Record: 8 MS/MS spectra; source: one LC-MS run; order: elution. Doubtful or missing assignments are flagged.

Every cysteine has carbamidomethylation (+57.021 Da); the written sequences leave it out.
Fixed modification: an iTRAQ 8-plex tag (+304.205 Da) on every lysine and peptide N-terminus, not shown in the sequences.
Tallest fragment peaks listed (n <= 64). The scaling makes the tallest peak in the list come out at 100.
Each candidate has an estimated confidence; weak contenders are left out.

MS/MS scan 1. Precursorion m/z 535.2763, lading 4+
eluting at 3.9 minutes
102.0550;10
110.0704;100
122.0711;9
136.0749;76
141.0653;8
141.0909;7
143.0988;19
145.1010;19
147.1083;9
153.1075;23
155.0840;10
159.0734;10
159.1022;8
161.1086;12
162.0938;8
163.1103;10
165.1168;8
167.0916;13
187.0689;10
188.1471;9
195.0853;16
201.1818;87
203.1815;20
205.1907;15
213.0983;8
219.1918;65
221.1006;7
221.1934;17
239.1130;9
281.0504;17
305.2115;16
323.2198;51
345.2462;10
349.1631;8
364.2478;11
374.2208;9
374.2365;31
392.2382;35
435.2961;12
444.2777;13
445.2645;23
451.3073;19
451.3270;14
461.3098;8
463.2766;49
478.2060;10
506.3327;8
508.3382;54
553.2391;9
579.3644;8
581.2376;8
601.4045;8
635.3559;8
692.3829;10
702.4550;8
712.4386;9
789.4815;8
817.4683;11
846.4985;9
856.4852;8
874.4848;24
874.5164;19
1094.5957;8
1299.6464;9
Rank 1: SAATGEEAGHTNEAGK (confidence 90%)
Peak labels: 102.0550 (imm E); 110.0704 (imm H); 305.2115 (cleaved tag); 364.2478 (a_1); 392.2382 (b_1); 445.2645 (b_2-18); 451.3270 (y_1); 463.2766 (b_2); 506.3327 (a_3); 508.3382 (y_2); 579.3644 (y_3); 635.3559 (b_4); 692.3829 (b_5); 1299.6464 (y_10-18)

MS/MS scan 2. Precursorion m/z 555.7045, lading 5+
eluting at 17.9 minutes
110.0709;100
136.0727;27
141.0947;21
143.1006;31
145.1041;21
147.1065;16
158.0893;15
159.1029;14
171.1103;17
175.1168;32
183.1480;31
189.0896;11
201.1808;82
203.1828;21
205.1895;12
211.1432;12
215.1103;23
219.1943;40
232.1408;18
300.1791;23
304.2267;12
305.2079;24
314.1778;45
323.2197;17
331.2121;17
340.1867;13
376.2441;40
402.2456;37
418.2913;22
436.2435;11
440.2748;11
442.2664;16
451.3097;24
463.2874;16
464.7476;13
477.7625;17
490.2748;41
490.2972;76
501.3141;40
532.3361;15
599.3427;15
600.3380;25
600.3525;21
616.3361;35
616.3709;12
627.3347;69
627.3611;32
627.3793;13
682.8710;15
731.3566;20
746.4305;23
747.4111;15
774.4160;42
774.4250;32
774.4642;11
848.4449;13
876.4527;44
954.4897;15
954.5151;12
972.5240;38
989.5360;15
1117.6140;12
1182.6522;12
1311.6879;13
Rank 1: ANHFPTPLEVSNKDDVAVGR (confidence 99%)
Peak labels: 110.0709 (imm H); 158.0893 (y_1-17); 171.1103 (int VA); 175.1168 (y_1); 183.1480 (int PL-28); 211.1432 (int PL); 215.1103 (y_2-17); 232.1408 (y_2); 314.1778 (b_3(2+)); 331.2121 (y_3); 340.1867 (int PLE); 376.2441 (b_1); 402.2456 (y_4); 436.2435 (b_5(2+)); 477.7625 (b_6-18(2+)); 490.2972 (b_2); 501.3141 (y_5); 616.3361 (y_6); 627.3611 (b_3); 682.8710 (y_10(2+)); 731.3566 (y_7); 774.4160 (b_4); 954.5151 (b_6-18); 972.5240 (b_6); 1182.6522 (b_8); 1311.6879 (b_9)

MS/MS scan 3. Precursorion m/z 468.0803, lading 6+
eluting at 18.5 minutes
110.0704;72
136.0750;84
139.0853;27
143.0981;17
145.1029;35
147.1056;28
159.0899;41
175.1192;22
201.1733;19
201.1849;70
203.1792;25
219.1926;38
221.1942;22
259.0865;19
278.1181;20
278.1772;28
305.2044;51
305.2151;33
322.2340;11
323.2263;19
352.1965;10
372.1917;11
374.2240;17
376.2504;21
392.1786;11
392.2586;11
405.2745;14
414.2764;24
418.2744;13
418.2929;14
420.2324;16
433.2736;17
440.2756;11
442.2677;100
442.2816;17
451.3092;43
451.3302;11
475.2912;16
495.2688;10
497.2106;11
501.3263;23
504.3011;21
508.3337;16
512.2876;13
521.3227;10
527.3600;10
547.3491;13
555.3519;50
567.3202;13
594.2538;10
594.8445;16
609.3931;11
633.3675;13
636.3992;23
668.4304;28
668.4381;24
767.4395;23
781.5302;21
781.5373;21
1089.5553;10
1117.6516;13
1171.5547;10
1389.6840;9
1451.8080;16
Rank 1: HIILYGGEIDPSDQGHMGAGK (confidence 90%)
Peak labels: 110.0704 (imm H); 136.0750 (imm Y); 278.1772 (b_2(2+)); 414.2764 (a_1); 442.2677 (b_1); 451.3092 (y_1); 508.3337 (y_2); 527.3600 (a_2); 555.3519 (b_2); 636.3992 (y_4); 668.4381 (b_3); 767.4395 (y_5); 781.5302 (b_4); 1089.5553 (y_8)

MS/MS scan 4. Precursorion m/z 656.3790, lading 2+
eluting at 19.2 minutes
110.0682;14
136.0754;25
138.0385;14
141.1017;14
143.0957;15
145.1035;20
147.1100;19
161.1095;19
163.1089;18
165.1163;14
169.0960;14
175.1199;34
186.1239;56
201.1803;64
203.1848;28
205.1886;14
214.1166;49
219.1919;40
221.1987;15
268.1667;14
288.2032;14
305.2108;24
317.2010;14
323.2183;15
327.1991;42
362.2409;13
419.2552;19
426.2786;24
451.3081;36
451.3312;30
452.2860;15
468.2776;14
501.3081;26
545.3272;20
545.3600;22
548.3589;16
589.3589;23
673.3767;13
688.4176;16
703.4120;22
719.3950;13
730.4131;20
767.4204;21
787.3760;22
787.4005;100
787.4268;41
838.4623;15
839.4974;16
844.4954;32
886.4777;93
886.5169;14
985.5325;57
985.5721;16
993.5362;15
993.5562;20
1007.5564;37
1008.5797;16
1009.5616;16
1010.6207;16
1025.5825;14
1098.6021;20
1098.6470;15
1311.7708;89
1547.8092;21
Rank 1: YAIDASIVR (confidence 90%)
Peak labels: 136.0754 (imm Y); 175.1199 (y_1); 468.2776 (b_1); 767.4204 (b_4); 838.4623 (b_5); 844.4954 (y_8); 1311.7708 (p)

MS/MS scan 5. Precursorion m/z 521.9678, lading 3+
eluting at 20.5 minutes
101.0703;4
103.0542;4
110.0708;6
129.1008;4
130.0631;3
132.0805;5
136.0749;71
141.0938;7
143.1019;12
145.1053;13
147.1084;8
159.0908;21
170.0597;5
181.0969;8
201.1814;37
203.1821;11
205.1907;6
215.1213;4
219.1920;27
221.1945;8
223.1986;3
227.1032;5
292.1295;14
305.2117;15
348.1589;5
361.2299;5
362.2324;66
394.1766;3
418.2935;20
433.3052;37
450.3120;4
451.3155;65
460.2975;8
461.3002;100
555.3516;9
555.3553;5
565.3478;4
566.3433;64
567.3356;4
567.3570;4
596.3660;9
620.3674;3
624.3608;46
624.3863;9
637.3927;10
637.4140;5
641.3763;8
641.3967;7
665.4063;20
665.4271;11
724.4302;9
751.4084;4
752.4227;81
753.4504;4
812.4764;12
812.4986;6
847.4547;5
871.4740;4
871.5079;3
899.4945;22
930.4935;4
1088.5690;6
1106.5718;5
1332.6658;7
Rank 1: GVYQFVDK (confidence 99%)
Peak labels: 101.0703 (imm Q); 136.0749 (imm Y); 292.1295 (int YQ); 305.2117 (cleaved tag); 362.2324 (b_1); 433.3052 (a_2); 451.3155 (y_1); 461.3002 (b_2); 566.3433 (y_2); 596.3660 (a_3); 624.3608 (b_3); 665.4063 (y_3); 724.4302 (a_4); 752.4227 (b_4); 812.4764 (y_4); 899.4945 (b_5)

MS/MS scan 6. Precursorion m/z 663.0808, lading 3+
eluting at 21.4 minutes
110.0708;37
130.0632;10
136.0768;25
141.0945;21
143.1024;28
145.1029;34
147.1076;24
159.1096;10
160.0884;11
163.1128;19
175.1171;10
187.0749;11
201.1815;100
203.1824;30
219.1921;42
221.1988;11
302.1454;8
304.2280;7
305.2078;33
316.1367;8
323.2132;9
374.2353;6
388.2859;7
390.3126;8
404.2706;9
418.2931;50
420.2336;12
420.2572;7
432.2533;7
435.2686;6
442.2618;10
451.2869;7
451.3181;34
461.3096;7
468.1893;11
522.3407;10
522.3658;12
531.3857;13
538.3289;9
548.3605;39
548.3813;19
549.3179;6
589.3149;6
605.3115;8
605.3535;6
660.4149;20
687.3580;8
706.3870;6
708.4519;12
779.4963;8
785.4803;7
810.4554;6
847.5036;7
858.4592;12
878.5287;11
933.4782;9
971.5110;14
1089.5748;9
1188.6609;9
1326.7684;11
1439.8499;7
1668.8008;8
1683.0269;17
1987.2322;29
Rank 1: IIEFAEKPK (confidence 99%)
Peak labels: 418.2931 (b_1); 451.3181 (y_1); 531.3857 (b_2); 548.3813 (y_2); 660.4149 (b_3); 785.4803 (y_8(2+)); 878.5287 (b_5); 1439.8499 (b_7); 1987.2322 (p)

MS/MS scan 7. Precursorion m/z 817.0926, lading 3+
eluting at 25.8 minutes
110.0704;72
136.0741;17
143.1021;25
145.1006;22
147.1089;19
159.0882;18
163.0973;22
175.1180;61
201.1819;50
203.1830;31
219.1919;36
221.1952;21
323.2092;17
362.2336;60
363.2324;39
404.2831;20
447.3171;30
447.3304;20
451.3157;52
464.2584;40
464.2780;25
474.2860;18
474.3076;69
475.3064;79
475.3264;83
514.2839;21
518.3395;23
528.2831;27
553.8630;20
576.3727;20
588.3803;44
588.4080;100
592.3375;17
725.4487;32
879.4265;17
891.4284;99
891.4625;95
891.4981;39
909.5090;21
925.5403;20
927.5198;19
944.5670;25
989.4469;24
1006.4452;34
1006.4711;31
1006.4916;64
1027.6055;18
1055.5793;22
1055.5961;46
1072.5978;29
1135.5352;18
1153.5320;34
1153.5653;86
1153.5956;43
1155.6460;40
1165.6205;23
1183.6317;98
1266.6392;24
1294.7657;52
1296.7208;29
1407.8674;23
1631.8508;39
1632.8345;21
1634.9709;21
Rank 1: GLLHSDQQLFNGGSTDSIVR isolated at M+1 (confidence 70%); else GLLHSDQELFNGGSTDSLVR (confidence 20%)
The fragments do not clearly separate these candidates.
Peak labels, assuming the first: 110.0704 (imm H); 175.1180 (y_1); 362.2336 (b_1); 363.2324 (b_4(2+)); 447.3171 (a_2); 464.2584 (b_6(2+)); 474.3076 (y_4); 475.3264 (b_2); 528.2831 (b_7(2+)); 588.4080 (b_3); 725.4487 (b_4); 891.4625 (y_9); 909.5090 (b_6-18); 927.5198 (b_6); 1055.5793 (b_7); 1135.5352 (y_11-17); 1155.6460 (a_8); 1165.6205 (b_8-18); 1183.6317 (b_8); 1296.7208 (b_9)

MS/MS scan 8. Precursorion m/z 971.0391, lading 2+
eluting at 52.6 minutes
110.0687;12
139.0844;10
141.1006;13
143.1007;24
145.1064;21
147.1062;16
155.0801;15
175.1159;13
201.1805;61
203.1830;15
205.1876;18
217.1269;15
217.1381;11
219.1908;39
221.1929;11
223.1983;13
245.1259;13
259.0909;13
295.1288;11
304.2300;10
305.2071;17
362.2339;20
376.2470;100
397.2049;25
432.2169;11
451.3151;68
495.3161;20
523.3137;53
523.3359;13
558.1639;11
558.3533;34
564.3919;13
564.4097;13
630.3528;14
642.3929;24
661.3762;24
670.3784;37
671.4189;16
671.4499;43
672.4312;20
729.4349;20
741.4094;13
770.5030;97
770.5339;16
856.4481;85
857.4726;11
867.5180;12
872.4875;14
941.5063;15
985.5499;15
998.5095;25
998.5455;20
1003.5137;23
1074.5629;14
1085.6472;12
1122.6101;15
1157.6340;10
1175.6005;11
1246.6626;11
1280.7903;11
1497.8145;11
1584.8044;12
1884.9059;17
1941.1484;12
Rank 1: AFFADFATAMIK (confidence 99%)
Peak labels: 376.2470 (b_1); 451.3151 (y_1); 495.3161 (a_2); 523.3137 (b_2); 564.4097 (y_2); 642.3929 (a_3); 670.3784 (b_3); 741.4094 (b_4); 856.4481 (b_5); 867.5180 (y_5); 1003.5137 (b_6); 1074.5629 (b_7); 1085.6472 (y_7); 1175.6005 (b_8); 1246.6626 (b_9)
Likely interfering peptide: GPVLVPGLELPFEEEGPDVVVQER/3 at m/z 970.19, with 432.2169 (y_3); 558.3533 (b_3); 630.3528 (y_5); 770.5030 (b_5); 941.5063 (y_8)

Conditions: The sample material stems from Arachis hypogaea. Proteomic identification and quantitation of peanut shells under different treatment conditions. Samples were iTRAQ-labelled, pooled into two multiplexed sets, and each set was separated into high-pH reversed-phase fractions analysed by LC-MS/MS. Proteolysis: trypsin. What were the spectra measured on? TripleTOF 5600.